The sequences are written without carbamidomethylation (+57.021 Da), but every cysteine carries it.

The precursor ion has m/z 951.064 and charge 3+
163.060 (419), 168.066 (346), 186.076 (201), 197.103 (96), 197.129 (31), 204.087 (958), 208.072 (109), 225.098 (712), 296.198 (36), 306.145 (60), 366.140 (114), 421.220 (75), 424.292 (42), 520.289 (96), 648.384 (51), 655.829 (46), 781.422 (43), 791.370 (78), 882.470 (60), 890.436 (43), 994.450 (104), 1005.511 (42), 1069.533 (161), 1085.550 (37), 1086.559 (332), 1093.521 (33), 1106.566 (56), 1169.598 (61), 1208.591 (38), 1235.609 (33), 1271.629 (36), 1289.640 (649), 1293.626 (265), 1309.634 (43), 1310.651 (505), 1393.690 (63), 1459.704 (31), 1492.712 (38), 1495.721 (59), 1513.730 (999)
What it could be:
* SHPVVKNN(HexNAc2Hex7)ETW [0.90]
Modified residues: an N-glycan of composition HexNAc2Hex7 on N8
Source protein: Ig-like domain-containing protein (zig-11, Q9BPN5)
Measured neutral mass: 2850.170 Da
Residues whose order the peaks leave open: S1-H2, P3-V4, N7-E9
Fragment assignments: 306.145 y2 | 791.370 y6 | 890.436 y7 | 1086.559 y9 | 225.098 b2 | 421.220 b4 | 520.289 b5 | 648.384 b6 | 1005.511 b9 | 1106.566 b10 | 1069.533 y9-NH3 | 197.103 a2 | 168.066 HexNAc-2H2O oxonium | 186.076 HexNAc-H2O oxonium | 204.087 HexNAc oxonium | 366.140 HexHexNAc oxonium | 655.829 Y0 2+ | 1310.651 Y0 | 1513.730 Y1 | 197.129 int(PV) | 296.198 int(PVV) | 424.292 int(PVVK)

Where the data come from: Material from Caenorhabditis elegans was analysed. Sample details: strain: syp-4::ha(ie29); gfp::cosa-1(meIs8); genotype: HA-tagged SYP-4, GFP-tagged COSA-1; material: meiotic nuclei from germline; time: young adult (48 hours after L1); medium: peptone-enriched nematode growth medium with E. coli OP50; treatment: bait: anti-HA antibody (SYP-4::HA); extract: anti-HA immunoprecipitation, in-gel digestion. The peptides result from digestion with chymotrypsin.